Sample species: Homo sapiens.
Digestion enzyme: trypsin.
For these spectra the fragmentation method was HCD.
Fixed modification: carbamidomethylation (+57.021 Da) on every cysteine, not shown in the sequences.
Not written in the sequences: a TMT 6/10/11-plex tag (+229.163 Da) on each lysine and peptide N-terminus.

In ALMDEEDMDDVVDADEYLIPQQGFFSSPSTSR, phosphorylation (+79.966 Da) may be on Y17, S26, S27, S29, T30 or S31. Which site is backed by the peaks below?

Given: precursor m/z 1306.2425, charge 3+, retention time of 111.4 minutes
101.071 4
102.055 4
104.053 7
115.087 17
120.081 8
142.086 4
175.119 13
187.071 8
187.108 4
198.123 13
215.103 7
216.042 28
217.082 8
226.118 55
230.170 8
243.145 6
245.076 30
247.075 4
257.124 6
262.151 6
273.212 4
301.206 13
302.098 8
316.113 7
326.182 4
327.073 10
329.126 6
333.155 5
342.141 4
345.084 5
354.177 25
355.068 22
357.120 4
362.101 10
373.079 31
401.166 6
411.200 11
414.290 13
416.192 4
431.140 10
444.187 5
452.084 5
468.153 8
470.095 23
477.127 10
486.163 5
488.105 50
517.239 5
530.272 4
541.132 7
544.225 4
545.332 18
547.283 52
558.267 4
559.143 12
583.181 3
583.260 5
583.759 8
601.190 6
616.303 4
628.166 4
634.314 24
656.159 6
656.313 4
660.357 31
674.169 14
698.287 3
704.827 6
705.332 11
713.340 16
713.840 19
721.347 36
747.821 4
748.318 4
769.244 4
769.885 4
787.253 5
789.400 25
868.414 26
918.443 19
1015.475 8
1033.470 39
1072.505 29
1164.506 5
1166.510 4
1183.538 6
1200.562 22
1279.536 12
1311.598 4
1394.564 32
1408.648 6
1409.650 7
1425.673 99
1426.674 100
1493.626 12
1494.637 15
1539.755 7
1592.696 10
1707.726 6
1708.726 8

Ion(s) y7 at 721.347, y10 at 1072.505 and y13 at 1425.673: match for Y17, no match for S26. Judged by y7 at 721.347, y10 at 1072.505 and y13 at 1425.673, the fit is to Y17 and not to S27. The assignment to Y17 agrees with y5 at 547.283, y7 at 721.347 and y13 at 1425.673, while the assignment to S29 does not. The site turns out to be Y17: ALMDEEDMDDVVDADEY[Phospho]LIPQQGFFSSPSTSR.

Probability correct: 0.99
Fragment ions:
m/z 175.12: y1 +R
m/z 262.15: y2 +S
m/z 547.28: y5 +PST
m/z 634.31: y6 +S
m/z 721.35: y7 +S
m/z 868.41: y8 +F
m/z 1015.48: y9 +F
m/z 1072.51: y10 +G
m/z 1200.56: y11 +Q
m/z 1425.67: y13 +PQ
m/z 713.34: y13++
m/z 769.89: y14++ +I
m/z 301.21: b1 +A
m/z 414.29: b2 +L
m/z 545.33: b3 +M
m/z 660.36: b4 +D
m/z 789.40: b5 +E
m/z 918.44: b6 +E
m/z 1033.47: b7 +D
m/z 1164.51: b8 +M
m/z 1279.54: b9 +D
m/z 1394.56: b10 +D
m/z 1493.63: b11 +V
m/z 1592.70: b12 +V
m/z 1707.73: b13 +D
m/z 616.30: y6-H2O
m/z 1183.54: y11-NH3
m/z 1311.60: y12-NH3
m/z 1408.65: y13-NH3
m/z 704.83: y13-NH3++
m/z 273.21: a1
m/z 187.07: int(DA)
m/z 187.11: int(DV-CO)
m/z 198.12: int(PQ-CO)
m/z 215.10: int(DV)
m/z 217.08: int(DE-CO)
m/z 226.12: int(PQ)
m/z 245.08: int(DE)
m/z 247.08: int(MD)
m/z 257.12: int(QQ)
m/z 302.10: int(DAD)
m/z 316.11: int(ADE)
m/z 329.13: int(Y[Phospho]L-CO)
m/z 333.16: int(QGF)
m/z 345.08: int(EY[Phospho]-CO)
m/z 354.18: int(PQQ)
m/z 355.07: int(EY[Phospho]-H2O)
m/z 357.12: int(Y[Phospho]L)
m/z 362.10: int(DMD)
m/z 373.08: int(EY[Phospho])
m/z 401.17: int(VDAD)
m/z 411.20: int(PQQG)
m/z 431.14: int(DADE)
m/z 468.15: int(EY[Phospho]L-H2O)
m/z 470.10: int(DEY[Phospho]-H2O)
m/z 477.13: int(DMDD)
m/z 486.16: int(EY[Phospho]L)
m/z 488.11: int(DEY[Phospho])
m/z 558.27: int(PQQGF)
m/z 559.14: int(ADEY[Phospho])
m/z 601.19: int(DEY[Phospho]L)
m/z 705.33: int(PQQGFF)
m/z 101.07: immonium Q
m/z 102.06: immonium E
m/z 104.05: immonium M
m/z 120.08: immonium F
m/z 216.04: immonium Y(ph)
m/z 230.17: cleaved tag
m/z 713.84: y13++ isotope
m/z 1409.65: y13-NH3 isotope
m/z 1426.67: y13 isotope
m/z 1494.64: b11 isotope
m/z 1708.73: b13 isotope